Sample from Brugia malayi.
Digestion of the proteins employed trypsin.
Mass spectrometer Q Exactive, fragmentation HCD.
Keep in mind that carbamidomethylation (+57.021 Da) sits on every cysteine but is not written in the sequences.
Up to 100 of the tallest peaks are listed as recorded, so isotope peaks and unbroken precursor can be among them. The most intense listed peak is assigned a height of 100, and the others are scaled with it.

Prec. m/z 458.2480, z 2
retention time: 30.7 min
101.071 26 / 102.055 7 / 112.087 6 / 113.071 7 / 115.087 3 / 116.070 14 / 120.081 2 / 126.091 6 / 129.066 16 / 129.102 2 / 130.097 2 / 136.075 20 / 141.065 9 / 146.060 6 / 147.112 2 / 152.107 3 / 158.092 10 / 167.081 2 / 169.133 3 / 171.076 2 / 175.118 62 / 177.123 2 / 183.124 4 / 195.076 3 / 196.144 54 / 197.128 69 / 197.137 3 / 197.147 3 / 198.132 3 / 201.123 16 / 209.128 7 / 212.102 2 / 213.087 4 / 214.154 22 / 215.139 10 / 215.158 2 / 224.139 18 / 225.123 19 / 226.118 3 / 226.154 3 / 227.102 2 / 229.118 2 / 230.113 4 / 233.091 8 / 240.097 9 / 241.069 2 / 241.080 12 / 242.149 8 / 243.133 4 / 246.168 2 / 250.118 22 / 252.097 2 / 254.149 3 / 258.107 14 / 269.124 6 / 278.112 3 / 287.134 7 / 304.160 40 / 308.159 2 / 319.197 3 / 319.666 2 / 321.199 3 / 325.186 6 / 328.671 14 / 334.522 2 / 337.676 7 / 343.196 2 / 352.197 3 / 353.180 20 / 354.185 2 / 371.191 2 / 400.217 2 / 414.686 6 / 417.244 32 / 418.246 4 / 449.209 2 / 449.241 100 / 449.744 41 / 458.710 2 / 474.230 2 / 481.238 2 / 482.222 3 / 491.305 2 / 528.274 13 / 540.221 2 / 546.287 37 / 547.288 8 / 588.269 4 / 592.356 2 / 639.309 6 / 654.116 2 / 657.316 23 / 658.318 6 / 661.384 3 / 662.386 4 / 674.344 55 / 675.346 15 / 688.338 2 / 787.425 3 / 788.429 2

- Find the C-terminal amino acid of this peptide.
  Residue: arginine (R).

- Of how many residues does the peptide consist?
  The peptide is 7 residues long.

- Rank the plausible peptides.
  1. QLQEIER	very high

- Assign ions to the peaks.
  a1 (101.071); imm E (102.055); imm R-NH3 (112.087); y1-NH3 (158.092); y1 (175.118); a2 (214.154); int EI-CO (215.139); a2+i (215.158); b2-H2O (224.139); b2-NH3 (225.123); int QE-CO (230.113); int QE-H2O (240.097); b2 (242.149); int EI (243.133); int QE (258.107); y2-NH3 (287.134); y2 (304.160); y5-H2O²⁺ (328.671); y5²⁺ (337.676); b3-H2O (352.197); b3-NH3 (353.180); b3-NH3+i (354.185); int LQE (371.191); y3-NH3 (400.217); y3 (417.244); y3+i (418.246); prec-H2O²⁺ (449.241); prec-H2O²⁺+i (449.744); b4-H2O (481.238); b4-NH3 (482.222); y4-H2O (528.274); y4 (546.287); y4+i (547.288); y5-NH3 (657.316); y5-NH3+i (658.318); y5 (674.344); y5+i (675.346); y6 (787.425); y6+i (788.429)

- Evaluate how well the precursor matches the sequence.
  Against the calculated m/z of 458.2483, the error is -0.8 ppm.